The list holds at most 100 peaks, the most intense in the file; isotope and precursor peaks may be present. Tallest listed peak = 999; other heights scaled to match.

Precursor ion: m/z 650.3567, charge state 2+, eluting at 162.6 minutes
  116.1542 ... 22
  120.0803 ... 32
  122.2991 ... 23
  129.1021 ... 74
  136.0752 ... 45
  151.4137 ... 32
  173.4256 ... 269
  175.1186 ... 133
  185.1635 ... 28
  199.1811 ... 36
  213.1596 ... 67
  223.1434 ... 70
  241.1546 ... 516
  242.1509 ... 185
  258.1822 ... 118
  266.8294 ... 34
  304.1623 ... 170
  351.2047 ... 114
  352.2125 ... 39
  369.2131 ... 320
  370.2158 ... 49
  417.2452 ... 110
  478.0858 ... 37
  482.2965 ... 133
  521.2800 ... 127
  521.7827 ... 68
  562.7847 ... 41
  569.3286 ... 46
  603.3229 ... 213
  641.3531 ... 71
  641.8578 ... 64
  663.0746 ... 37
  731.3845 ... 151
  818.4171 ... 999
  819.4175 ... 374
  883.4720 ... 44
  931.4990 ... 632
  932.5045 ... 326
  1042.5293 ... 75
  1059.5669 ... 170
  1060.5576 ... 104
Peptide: [Formyl]-VLQLSQWLER, 80%
Fragment assignments: {"818.42": "y6", "931.50": "y7", "241.15": "b2", "819.42": "y6 isotope", "932.50": "y7 isotope", "369.21": "b3", "603.32": "y4", "242.15": "int(LQ)", "304.16": "y2", "1059.57": "y8", "731.38": "y5", "175.12": "y1", "482.30": "b4", "521.28": "y8-H2O++", "351.20": "b3-H2O", "417.25": "y3", "1042.53": "y8-NH3", "641.35": "precursor-H2O++", "223.14": "b2-H2O", "521.78": "y8-H2O++ isotope", "213.16": "a2", "641.86": "precursor-H2O++ isotope", "370.22": "b3 isotope", "569.33": "b5", "883.47": "b7"}

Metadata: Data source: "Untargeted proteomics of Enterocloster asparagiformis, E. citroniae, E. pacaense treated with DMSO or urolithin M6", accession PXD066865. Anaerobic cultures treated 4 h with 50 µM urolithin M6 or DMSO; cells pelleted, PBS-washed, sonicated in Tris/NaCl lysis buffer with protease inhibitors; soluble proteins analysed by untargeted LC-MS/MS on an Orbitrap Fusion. The sample: material: cell lysate; treatment: vehicle (DMSO); time: 4 h. The peptides result from digestion with trypsin. Spectrometer: Orbitrap Fusion.